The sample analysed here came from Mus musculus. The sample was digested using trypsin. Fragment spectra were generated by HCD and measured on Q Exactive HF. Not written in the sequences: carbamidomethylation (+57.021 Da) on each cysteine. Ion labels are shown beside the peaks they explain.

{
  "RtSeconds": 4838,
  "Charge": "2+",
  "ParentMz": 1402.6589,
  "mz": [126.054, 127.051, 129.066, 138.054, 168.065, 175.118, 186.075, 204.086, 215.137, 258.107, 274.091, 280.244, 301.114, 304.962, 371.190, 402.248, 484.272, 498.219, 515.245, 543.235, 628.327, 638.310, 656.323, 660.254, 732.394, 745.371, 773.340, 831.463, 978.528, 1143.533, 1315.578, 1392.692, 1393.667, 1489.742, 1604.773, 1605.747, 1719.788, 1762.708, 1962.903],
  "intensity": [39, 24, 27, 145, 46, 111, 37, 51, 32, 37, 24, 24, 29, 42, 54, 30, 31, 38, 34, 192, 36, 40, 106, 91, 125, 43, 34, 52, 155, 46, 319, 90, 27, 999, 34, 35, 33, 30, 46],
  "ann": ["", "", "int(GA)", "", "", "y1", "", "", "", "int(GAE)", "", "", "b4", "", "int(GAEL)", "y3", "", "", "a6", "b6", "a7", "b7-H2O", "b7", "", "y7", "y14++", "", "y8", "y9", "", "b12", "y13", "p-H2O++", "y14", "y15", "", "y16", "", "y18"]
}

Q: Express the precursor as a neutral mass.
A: 2803.303 Da, the result of (m/z minus 1.00728) times 2.

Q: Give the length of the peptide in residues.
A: 26 residues long.

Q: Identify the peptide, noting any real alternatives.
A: GDGAELIWDKDDPPAMDFVTSAANLR, very high, 99%

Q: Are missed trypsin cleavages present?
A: 1 found, after K10.

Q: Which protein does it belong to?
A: SUMO-activating enzyme subunit 2 (Uba2, Q9Z1F9), residues 335 to 360.

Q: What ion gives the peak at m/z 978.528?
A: m/z 978.528, ion y9, the last 9 residues (FVTSAANLR), charge 1+.